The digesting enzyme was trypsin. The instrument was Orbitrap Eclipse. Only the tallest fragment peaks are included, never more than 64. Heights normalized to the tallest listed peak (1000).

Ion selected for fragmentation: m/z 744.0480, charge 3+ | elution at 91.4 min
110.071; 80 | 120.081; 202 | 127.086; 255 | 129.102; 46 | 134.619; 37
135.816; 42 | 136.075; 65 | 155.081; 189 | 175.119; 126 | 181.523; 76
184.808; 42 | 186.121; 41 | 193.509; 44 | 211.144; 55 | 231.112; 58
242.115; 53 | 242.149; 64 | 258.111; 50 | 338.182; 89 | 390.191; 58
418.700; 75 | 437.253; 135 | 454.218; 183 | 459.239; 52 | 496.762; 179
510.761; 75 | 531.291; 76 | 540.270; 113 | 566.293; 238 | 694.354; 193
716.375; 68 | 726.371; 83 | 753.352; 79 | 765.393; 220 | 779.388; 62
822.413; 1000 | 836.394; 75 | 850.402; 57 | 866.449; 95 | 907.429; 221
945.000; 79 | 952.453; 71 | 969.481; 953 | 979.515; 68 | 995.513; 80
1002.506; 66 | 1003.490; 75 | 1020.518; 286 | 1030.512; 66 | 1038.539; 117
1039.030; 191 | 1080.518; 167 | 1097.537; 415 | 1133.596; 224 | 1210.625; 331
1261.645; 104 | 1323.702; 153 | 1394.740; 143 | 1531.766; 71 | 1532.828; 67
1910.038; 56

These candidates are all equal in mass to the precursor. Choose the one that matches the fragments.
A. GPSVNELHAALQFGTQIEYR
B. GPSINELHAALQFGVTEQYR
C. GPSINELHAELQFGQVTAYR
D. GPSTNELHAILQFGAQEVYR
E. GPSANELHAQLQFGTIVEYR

D fits best. Matched b and y ions stand at 6 for A, 5 for B, 5 for C, 23 for D and 6 for E.

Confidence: 0.99
What each peak is: {"imm(H)": 110.071, "imm(F)": 120.081, "a2": 127.086, "imm(Y)": 136.075, "b2": 155.081, "y1": 175.119, "b3": 242.115, "LQ internal": 242.149, "QE internal": 258.111, "y2": 338.182, "b8 2+": 418.700, "y3": 437.253, "b9 2+": 454.218, "b10 2+": 510.761, "y9-H2O 2+": 540.270, "y4": 566.293, "y5": 694.354, "y6": 765.393, "y7": 822.413, "b8": 836.394, "b9": 907.429, "y8-NH3": 952.453, "y8": 969.481, "b10-H2O": 1002.506, "b10-NH3": 1003.490, "b10": 1020.518, "y18 2+": 1038.539, "y9-NH3": 1080.518, "y9": 1097.537, "b11": 1133.596, "y10": 1210.625, "b12": 1261.645, "y11": 1323.702, "y12": 1394.740}